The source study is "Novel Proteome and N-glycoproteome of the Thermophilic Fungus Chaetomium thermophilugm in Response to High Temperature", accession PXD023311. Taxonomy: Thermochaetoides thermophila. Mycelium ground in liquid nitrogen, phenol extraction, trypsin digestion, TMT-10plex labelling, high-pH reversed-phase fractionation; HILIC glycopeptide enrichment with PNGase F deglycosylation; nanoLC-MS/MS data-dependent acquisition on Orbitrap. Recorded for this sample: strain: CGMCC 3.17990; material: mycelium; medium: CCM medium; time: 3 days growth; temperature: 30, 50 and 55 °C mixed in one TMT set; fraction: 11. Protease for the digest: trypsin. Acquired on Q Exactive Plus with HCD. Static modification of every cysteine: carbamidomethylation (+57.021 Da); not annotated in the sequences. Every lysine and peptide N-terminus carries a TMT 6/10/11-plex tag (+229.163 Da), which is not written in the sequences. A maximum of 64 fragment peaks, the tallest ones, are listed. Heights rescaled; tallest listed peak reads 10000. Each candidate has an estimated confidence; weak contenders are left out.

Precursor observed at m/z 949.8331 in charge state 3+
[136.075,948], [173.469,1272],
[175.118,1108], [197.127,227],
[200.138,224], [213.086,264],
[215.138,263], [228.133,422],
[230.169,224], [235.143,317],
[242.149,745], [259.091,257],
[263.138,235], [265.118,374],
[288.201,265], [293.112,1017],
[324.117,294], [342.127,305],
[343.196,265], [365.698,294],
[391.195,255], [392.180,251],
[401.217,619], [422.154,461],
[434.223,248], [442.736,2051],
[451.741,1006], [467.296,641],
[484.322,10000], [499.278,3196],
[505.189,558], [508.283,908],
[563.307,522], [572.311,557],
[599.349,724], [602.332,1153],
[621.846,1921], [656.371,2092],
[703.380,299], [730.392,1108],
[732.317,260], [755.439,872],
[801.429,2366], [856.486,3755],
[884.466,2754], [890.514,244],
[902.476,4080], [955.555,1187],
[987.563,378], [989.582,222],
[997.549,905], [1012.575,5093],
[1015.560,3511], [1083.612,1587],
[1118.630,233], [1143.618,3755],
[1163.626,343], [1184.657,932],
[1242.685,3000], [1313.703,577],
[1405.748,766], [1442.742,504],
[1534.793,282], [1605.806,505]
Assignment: ISGDQATIQVYEETAGVTVGDPVIR, probability 99%
Monoisotopic mass: 2846.4865 Da
Explained intensity: 80%
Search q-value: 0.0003
Source protein: V-type proton ATPase catalytic subunit A (CTHT_0027860, G0S792)
Taxon: Chaetomium thermophilum
Order taken from the database: I1-D4, P22-V23
Explained peaks:
[136.075,948] "immonium Y", [173.469,1272] "?",
[175.118,1108] "y1", [197.127,227] "internal PV",
[200.138,224] "internal QV-CO", [213.086,264] "internal DP",
[215.138,263] "internal TI", [228.133,422] "internal QV",
[230.169,224] "whole tag", [235.143,317] "internal VY-CO",
[242.149,745] "internal IQ", [259.091,257] "internal EE",
[263.138,235] "internal VY", [265.118,374] "internal YE-CO",
[288.201,265] "y2", [293.112,1017] "internal YE",
[324.117,294] "?", [342.127,305] "?",
[343.196,265] "internal TIQ", [365.698,294] "?",
[391.195,255] "internal QVY", [392.180,251] "internal VYE",
[401.217,619] "?", [422.154,461] "internal YEE",
[434.223,248] "?", [442.736,2051] "?",
[451.741,1006] "?", [467.296,641] "y4-NH3",
[484.322,10000] "y4", [499.278,3196] "?",
[505.189,558] "?", [508.283,908] "?",
[563.307,522] "?", [572.311,557] "?",
[599.349,724] "y5", [602.332,1153] "b4",
[621.846,1921] "?", [656.371,2092] "y6",
[703.380,299] "?", [730.392,1108] "b5",
[732.317,260] "?", [755.439,872] "y7",
[801.429,2366] "b6", [856.486,3755] "y8",
[884.466,2754] "b7-H2O", [890.514,244] "?",
[902.476,4080] "b7", [955.555,1187] "y9",
[987.563,378] "a8", [989.582,222] "?",
[997.549,905] "b8-H2O", [1012.575,5093] "y10",
[1015.560,3511] "b8", [1083.612,1587] "y11",
[1118.630,233] "?", [1143.618,3755] "b9",
[1163.626,343] "?", [1184.657,932] "y12",
[1242.685,3000] "b10", [1313.703,577] "y13",
[1405.748,766] "b11", [1442.742,504] "y14",
[1534.793,282] "b12", [1605.806,505] "y15"